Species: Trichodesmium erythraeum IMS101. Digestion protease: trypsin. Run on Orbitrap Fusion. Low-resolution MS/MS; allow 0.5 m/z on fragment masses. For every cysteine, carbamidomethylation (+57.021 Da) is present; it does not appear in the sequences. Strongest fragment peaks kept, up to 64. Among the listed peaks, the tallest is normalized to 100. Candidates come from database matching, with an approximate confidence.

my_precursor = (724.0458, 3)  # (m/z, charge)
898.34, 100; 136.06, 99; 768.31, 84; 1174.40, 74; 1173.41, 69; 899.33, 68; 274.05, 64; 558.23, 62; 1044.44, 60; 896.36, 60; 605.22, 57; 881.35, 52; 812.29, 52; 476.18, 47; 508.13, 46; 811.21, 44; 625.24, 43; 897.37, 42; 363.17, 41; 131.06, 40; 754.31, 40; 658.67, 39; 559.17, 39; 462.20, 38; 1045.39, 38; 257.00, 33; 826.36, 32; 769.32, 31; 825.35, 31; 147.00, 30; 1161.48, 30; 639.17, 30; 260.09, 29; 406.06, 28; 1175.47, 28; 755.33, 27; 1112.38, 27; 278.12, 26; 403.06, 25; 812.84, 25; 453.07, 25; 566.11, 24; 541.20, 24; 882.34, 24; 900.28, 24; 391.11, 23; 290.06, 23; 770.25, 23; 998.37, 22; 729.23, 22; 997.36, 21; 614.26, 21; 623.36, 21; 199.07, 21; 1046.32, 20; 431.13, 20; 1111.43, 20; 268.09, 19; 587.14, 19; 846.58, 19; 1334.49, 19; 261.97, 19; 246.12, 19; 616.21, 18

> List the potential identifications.
KTTNLPVAAYNVSGEYAMIK (confidence 99%)

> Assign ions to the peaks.
147.00,y_1
260.09,y_2
391.11,y_3
462.20,y_4
625.24,y_5
754.31,y_6
811.21,y_7
406.06,y_7++
898.34,y_8
997.36,y_9
1111.43,y_10
558.23,b_5
825.35,b_8
896.36,b_9
1173.41,b_11
587.14,b_11++
541.20,b_5-NH3
881.35,b_17-H2O++ or y_8-NH3
136.06,immonium Y
897.37,b_9 isotope
899.33,y_8 isotope

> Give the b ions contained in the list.
b5, b8, b9 and b11.